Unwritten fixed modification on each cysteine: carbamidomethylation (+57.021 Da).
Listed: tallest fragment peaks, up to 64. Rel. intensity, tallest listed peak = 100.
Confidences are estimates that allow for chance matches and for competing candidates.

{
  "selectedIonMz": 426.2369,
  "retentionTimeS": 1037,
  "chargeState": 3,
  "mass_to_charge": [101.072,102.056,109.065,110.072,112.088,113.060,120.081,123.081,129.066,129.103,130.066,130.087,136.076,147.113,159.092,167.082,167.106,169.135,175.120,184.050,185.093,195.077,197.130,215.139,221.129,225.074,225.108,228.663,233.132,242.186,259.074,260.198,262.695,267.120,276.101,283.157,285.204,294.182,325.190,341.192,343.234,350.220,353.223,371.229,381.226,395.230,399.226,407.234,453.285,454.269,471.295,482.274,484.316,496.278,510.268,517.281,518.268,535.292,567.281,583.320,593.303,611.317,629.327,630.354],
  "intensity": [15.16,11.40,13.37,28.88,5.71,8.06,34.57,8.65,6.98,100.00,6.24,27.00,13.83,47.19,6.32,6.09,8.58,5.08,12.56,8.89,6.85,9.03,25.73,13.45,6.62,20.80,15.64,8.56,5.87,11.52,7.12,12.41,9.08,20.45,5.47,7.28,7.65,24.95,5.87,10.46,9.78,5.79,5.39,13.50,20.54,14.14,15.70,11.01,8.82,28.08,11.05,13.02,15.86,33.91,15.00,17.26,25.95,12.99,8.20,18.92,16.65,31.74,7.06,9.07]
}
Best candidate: ELRETLQM[+15.9949]LK
Assignment confidence: 0.99
Modifications: oxidation on M8
Molecular formula: C54H97N15O18S
Bonds covered: 5 of 9
Source protein: Lipoprotein (NITMOv2_4118, A0A0K2GHS3)
Species: Nitrospira moscoviensis
Observed mass: 1275.689 Da
Interpreted peaks:
101.072  imm. Q
102.056  a1
112.088  imm. R-17
129.103  y1-18
130.087  y1-17
147.113  y1
215.139  a2
242.186  y2-18
260.198  y2
343.234  y3-64
381.226  b3-18
407.234  y3
471.295  y4-64
510.268  b4-18
517.281  y4-18
518.268  y4-17
535.292  y4
611.317  b5-18
629.327  b5

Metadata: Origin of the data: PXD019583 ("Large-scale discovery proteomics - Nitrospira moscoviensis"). The biological source of the sample is Nitrospira moscoviensis. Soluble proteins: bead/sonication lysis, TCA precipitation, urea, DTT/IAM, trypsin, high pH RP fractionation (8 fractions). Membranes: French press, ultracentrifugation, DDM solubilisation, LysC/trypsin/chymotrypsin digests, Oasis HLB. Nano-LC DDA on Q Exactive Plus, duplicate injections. Recorded for this sample: strain: M-1; genome: NZ_CP011801.1; material: cells; medium: NOB mineral salts medium with nitrite; setting: membrane bioreactor, steady state; extract: membrane protein fraction (DDM solubilised). Cleaved with trypsin.